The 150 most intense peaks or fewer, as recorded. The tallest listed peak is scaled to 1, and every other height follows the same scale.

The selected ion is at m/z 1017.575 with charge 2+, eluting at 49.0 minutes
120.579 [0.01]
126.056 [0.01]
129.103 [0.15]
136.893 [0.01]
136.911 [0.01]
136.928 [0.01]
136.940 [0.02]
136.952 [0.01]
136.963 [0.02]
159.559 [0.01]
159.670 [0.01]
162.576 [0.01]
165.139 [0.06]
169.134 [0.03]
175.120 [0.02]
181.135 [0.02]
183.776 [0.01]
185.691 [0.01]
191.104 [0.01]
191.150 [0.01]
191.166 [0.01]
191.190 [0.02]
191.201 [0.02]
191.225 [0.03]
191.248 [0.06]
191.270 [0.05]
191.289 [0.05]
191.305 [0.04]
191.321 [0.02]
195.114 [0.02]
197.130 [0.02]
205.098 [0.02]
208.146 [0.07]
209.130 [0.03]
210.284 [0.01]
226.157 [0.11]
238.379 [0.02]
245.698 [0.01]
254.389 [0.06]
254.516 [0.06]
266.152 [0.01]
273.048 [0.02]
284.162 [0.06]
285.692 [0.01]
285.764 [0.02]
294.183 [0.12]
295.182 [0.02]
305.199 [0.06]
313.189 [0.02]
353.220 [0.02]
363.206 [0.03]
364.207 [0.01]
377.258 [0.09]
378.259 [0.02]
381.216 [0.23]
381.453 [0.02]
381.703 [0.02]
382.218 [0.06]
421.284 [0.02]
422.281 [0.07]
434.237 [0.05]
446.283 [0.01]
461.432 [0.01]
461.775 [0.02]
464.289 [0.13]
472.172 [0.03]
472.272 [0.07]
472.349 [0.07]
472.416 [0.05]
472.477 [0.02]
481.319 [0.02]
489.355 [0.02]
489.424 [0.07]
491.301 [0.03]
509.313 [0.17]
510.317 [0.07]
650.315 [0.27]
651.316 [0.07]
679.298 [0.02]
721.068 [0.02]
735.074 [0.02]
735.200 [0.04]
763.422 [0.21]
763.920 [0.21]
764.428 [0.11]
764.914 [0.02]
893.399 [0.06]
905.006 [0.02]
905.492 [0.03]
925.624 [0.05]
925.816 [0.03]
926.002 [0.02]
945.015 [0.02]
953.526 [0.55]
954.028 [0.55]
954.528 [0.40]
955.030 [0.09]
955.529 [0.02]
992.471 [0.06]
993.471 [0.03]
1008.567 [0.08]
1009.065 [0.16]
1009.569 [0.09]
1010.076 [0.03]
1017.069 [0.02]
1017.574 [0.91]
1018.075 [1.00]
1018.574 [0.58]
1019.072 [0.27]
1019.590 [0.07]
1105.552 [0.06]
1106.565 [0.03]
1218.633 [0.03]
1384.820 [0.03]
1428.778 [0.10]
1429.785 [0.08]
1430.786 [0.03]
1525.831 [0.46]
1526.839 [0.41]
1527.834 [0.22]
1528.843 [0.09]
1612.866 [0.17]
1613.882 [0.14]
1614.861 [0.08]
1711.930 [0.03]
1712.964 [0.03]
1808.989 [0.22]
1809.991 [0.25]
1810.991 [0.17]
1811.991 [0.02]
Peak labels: 169.134 (internal PV-CO), 175.120 (y1), 195.114 (internal PP), 197.130 (internal PV), 208.146 (b2-H2O), 209.130 (b2-NH3), 226.157 (b2), 266.152 (internal PVS-H2O), 284.162 (internal PVS), 294.183 (internal PPV), 305.199 (b3-H2O), 381.216 (internal PPVS), 382.218 (internal PPVS+i), 421.284 (internal PPLL), 422.281 (b4), 434.237 (y4), 481.319 (a5), 491.301 (b5-H2O), 509.313 (b5), 510.317 (b5+i), 650.315 (y6), 651.316 (y6+i), 763.422 (y14²⁺), 763.920 (y14²⁺+i), 764.428 (y14²⁺+2i), 893.399 (y8), 905.006 (y17²⁺), 945.015 (y18-NH3²⁺), 953.526 (y18²⁺), 954.028 (y18²⁺+i), 954.528 (y18²⁺+2i), 955.030 (y18²⁺+3i), 992.471 (y9), 993.471 (y9+i), 1008.567 (p-H2O²⁺), 1009.065 (p-NH3²⁺), 1009.569 (p-NH3²⁺+i), 1010.076 (p-NH3²⁺+2i), 1017.574 (p²⁺), 1018.075 (p²⁺+i), 1018.574 (p²⁺+2i), 1019.072 (p²⁺+3i), 1105.552 (y10), 1218.633 (y11), 1384.820 (b13), 1428.778 (y13), 1429.785 (y13+i), 1430.786 (y13+2i), 1525.831 (y14), 1526.839 (y14+i), 1527.834 (y14+2i), 1528.843 (y14+3i), 1612.866 (y15), 1613.882 (y15+i), 1711.930 (y16), 1808.989 (y17), 1809.991 (y17+i), 1810.991 (y17+2i), 1811.991 (y17+3i)
Ranking:
1. KPPVSPPLLLVQDSETTGR (prob. 99%)
Elemental formula: C90H152N24O29
Monoisotopic mass: 2033.1157 Da
Intensity explained: 81%
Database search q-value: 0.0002
Taxon: Homo sapiens
Residues whose order the peaks leave open: P7-L8, Q12-D13, S14-E15, T16-G18

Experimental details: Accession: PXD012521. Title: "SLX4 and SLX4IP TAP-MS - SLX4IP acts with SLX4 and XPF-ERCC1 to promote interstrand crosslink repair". The sample material stems from Homo sapiens. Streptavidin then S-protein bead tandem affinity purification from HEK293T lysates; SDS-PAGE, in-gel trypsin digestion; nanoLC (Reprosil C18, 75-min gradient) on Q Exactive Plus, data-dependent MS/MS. Recorded for this sample: strain: HEK293T; material: cells; treatment: untreated; extract: tandem affinity purification (streptavidin and S-protein beads). Peptides were generated by digestion with trypsin. The data were collected using HCD fragmentation.